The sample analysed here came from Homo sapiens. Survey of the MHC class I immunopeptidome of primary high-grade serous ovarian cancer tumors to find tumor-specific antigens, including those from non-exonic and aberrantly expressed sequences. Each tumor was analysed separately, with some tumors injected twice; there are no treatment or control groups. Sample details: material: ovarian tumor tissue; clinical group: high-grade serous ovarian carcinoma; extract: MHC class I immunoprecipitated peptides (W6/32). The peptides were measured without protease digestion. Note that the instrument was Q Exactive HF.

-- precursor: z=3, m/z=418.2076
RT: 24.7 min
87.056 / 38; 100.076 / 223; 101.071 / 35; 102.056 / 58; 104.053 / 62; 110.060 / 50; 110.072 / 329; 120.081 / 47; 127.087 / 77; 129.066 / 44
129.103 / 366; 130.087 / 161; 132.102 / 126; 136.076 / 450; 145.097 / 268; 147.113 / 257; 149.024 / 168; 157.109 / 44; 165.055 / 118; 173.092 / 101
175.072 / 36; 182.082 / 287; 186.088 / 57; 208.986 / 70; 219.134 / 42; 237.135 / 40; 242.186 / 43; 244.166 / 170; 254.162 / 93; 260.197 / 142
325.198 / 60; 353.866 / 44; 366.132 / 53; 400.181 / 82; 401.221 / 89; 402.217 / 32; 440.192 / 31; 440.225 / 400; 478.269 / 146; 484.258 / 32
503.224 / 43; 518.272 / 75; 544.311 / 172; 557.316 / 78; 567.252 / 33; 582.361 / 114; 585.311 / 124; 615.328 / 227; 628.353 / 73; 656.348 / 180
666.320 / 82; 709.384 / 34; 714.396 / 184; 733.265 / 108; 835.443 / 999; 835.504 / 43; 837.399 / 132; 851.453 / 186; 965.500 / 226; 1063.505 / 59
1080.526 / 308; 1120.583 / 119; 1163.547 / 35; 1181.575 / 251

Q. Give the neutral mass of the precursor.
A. With 1.00728 as the proton mass, (m/z − 1.00728) × 3 = 1251.601 Da.

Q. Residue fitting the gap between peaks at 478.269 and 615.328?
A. The peaks are 137.059 apart, matching histidine (H) with residue mass 137.059.

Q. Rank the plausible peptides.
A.
1. ATDNHVHSMLK	0.99

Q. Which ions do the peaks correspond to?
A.
129.103: y1-H2O
110.072: imm. H
1080.526: y9
145.097: a2
147.113: y1
1181.575: y10
615.328: y5
965.500: y8
851.453: y7
714.396: y6
130.087: y1-NH3
478.269: y4
260.197: y2
173.092: b2
104.053: imm. M
1063.505: y9-NH3
242.186: y2-H2O
87.056: imm. N

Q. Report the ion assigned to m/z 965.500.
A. The signal at m/z 965.500 is annotated y8: the last 8 residues (NHVHSMLK), charge 1+.

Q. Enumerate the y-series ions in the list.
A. y1, y2, y4, y5, y6, y7, y8, y9 and y10.

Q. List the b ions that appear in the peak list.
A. b2.

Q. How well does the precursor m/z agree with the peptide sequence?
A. m/z calculated: 418.2083. Resulting error: -1.6 ppm.